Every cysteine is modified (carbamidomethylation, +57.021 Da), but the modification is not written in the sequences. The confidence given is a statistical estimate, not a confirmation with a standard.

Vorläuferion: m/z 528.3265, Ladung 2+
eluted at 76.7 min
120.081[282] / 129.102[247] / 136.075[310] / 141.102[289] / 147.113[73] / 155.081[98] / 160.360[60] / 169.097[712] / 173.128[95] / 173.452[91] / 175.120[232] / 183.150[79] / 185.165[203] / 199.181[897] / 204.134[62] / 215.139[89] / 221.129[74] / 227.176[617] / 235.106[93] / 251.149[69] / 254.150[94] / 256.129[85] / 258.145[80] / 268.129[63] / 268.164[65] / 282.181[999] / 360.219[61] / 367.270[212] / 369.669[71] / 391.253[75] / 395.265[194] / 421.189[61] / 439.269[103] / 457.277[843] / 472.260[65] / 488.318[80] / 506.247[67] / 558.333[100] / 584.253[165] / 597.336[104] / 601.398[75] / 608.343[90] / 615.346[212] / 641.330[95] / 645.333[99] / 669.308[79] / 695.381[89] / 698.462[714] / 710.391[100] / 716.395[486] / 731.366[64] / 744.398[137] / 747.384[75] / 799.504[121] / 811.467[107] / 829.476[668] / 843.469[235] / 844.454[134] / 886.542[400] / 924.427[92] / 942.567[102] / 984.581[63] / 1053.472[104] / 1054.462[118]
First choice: ILLTGTPGVGK
Match probability: 99%
Runners-up: none found
Chemical formula: C48H86N12O14 | Monoisotopic mass: 1054.6386 Da | Precursor error: -0.2 ppm | Intensity explained: 37% | Bonds covered: 9 of 10 | Protein: Adenylate kinase isoenzyme 6 (AK6, Q9Y3D8) | Organism: Homo sapiens | Order taken from the database: G8-V9
Interpreted peaks: y1-18 = 129.10; y1 = 147.11; a2 = 199.18; y2 = 204.13; b2 = 227.18; int. PGV = 254.15; int. GTP = 256.13; y4 = 360.22; y5 = 457.28; y6 = 558.33; y7-18 = 597.34; y7 = 615.35; y8 = 716.40; y9-18 = 811.47; y9 = 829.48; y10 = 942.57

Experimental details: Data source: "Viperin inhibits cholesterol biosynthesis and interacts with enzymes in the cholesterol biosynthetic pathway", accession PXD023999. The sample comes from Homo sapiens. Experimental condition: strain: HEK293T; material: cells; genotype: 3x-FLAG-viperin overexpression; treatment: anti-FLAG pull-down; extract: anti-FLAG immunoprecipitation. Digestion was done with trypsin. Fragmentation was carried out by HCD, with Orbitrap Fusion as the instrument.